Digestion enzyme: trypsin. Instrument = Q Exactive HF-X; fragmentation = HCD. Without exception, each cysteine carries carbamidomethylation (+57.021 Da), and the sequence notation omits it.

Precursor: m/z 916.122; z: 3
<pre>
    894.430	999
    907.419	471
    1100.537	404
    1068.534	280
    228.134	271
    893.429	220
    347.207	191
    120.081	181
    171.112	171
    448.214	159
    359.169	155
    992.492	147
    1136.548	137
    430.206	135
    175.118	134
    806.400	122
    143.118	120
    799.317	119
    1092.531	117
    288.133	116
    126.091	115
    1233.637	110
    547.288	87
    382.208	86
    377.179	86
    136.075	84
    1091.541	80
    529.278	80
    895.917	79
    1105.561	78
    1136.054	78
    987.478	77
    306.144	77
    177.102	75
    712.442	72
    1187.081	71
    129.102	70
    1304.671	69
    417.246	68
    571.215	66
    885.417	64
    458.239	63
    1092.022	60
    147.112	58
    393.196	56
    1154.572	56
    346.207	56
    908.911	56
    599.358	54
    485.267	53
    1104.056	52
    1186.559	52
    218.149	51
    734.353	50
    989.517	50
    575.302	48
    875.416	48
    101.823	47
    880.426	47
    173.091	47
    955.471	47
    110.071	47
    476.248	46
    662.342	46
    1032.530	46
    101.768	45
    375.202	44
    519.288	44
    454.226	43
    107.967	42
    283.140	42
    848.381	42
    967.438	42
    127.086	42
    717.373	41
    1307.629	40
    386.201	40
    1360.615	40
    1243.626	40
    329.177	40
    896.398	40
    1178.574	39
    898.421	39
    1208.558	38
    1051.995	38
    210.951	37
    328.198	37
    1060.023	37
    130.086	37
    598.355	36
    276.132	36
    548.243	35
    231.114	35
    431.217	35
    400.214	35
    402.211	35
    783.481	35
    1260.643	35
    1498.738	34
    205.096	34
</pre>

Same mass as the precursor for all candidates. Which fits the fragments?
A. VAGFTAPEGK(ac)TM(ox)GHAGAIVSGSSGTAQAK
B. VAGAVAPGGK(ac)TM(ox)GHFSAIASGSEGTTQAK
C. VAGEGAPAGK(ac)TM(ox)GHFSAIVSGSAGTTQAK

Best fit: A

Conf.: 0.99
Explained peaks: imm H = 110.071; imm F = 120.081; imm K(ac)-NH3 = 126.091; y1-H2O = 129.102; y1-NH3 = 130.086; a2 = 143.118; y1 = 147.112; b2 = 171.112; y2 = 218.149; b3 = 228.134; internal AGF = 276.132; internal GFT-H2O = 288.133; internal GFT = 306.144; y3-H2O = 328.198; y3-NH3 = 329.177; y3 = 346.207; a4 = 347.207; b4 = 375.202; internal AGFT = 377.179; y4-NH3 = 400.214; y4 = 417.246; internal PEGK(ac) = 454.226; b5-H2O = 458.239; b5 = 476.248; a6 = 519.288; b6-H2O = 529.278; b6 = 547.288; y7 = 662.342; y9 = 806.400; y10-H2O = 875.416; y10 = 893.429; y21^2 = 987.478; y11 = 992.492; y22^2 = 1051.995; y23-CH4SO^2 = 1068.534; y23-H2O^2 = 1091.541; y23-NH3^2 = 1092.022; y23-NH3^2 isotope = 1092.531; y23^2 = 1100.537; y24-CH4SO^2 = 1104.056; y24^2 = 1136.054; y24^2 isotope = 1136.548; y25-CH4SO^2 = 1154.572; y25^2 = 1186.559; y14 = 1233.637; y15 = 1304.671; y17 = 1498.738